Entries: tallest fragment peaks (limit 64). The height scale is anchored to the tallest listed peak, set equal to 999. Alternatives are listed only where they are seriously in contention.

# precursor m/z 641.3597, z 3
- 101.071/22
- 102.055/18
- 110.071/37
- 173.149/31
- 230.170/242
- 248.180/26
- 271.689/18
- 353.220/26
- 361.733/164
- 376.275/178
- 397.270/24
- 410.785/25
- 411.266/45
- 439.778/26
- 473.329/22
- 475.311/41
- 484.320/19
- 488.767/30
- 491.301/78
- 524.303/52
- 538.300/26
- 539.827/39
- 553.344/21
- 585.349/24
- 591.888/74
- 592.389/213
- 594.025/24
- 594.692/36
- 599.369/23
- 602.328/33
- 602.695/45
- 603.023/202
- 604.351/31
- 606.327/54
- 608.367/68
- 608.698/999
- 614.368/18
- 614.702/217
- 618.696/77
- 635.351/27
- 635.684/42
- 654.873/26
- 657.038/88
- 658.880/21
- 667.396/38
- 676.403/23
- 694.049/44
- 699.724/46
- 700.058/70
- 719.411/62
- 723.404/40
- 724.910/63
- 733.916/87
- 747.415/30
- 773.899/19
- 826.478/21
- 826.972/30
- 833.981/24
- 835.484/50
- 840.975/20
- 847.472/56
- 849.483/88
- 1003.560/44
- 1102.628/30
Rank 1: [+229.1629]-RRPT[+79.9663]VGVQLDDK[+229.1629]
Confidence: confident, 99%
Also possible: none close
Modifications: a TMT 6/10/11-plex tag on the N-terminus, phosphorylation on T4 and a TMT 6/10/11-plex tag on K12
Precursor mass error: +1.1 ppm
Backbone bonds with an ion: 9 of 11
Source protein: THO complex subunit 5 homolog (thoc5, Q6NY52)
Species: Danio rerio
Neutral mass: 1921.057 Da
Order not shown by the fragments: R1-R2, P3-T4
Fragment matches: [(608.698, "parent-H3PO4(3+)"), (230.170, "whole tag"), (376.275, "y1"), (361.733, "b4-H3PO4(2+)"), (491.301, "y2"), (724.910, "b11-H3PO4(2+)"), (719.411, "y4"), (847.472, "y5"), (606.327, "y3"), (411.266, "b5-H3PO4(2+)"), (1003.560, "y7"), (635.684, "parent-NH3(3+)"), (667.396, "b10-H3PO4(2+)"), (602.328, "b8(2+)"), (1102.628, "y8"), (488.767, "b6(2+)"), (635.351, "parent-H2O(3+)"), (439.778, "b6-H3PO4(2+)"), (538.300, "b7(2+)"), (101.071, "imm(Q)"), (553.344, "b8-H3PO4(2+)"), (773.899, "b11(2+)"), (271.689, "b2(2+)")]

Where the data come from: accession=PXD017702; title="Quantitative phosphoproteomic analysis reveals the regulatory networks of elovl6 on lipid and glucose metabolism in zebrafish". The biological source of the sample is Danio rerio. Conditions of this sample: material: liver; extract: IMAC phosphopeptide enrichment; tmt mix: wild type and elovl6 knockout livers. Protease used: trypsin. Recorded with HCD fragmentation (instrument: Q Exactive Plus).